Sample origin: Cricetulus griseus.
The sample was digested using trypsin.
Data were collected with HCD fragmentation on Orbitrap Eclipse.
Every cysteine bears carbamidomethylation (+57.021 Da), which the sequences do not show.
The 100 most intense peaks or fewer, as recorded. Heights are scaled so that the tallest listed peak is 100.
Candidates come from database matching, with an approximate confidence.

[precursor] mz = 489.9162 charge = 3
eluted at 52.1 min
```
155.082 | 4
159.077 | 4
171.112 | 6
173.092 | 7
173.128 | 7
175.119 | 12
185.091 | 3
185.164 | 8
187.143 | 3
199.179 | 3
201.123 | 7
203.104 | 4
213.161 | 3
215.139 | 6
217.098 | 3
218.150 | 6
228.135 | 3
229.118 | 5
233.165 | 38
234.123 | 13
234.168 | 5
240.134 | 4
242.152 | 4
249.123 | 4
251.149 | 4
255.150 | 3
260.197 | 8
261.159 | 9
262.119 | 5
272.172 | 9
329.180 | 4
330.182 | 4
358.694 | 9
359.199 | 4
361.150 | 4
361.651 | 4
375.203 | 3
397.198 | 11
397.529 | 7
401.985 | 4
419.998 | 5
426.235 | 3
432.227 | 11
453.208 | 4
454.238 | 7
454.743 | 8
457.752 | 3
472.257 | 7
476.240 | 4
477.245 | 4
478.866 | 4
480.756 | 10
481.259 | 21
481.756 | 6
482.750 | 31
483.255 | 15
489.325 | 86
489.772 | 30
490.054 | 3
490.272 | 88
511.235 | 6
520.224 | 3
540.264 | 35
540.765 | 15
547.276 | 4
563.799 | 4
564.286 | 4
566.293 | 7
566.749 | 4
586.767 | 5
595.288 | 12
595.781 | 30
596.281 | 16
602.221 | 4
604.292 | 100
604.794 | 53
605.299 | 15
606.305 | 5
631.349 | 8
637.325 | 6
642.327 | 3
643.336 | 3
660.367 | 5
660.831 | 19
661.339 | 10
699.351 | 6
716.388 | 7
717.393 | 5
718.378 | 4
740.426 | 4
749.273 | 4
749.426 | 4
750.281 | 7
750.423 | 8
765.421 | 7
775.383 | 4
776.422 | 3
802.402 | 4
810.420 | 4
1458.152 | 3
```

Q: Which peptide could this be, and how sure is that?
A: FLQDTFGSSGRPR, probability 99%

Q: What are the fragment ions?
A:
ion	m/z
y1	175.119
a2	233.165
a2 isotope	234.168
int(TF)	249.123
b2	261.159
y2	272.172
y6²⁺	330.182
y7²⁺	358.694
y7²⁺ isotope	359.199
y8²⁺	432.227
y9²⁺	482.750
y9²⁺ isotope	483.255
y10²⁺	540.264
y10²⁺ isotope	540.765
y11-H2O²⁺	595.288
y11-NH3²⁺	595.781
y11-NH3²⁺ isotope	596.281
y11²⁺	604.292
y11²⁺ isotope	604.794
y11²⁺ 2nd isotope	605.299
y6-NH3	642.327
y12²⁺	660.831
y12²⁺ isotope	661.339
y7-NH3	699.351

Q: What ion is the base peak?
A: The peak at m/z 604.292 is assigned to y11²⁺, which represents the last 11 residues (QDTFGSSGRPR), charge 2+.

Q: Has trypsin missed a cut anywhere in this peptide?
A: It has none.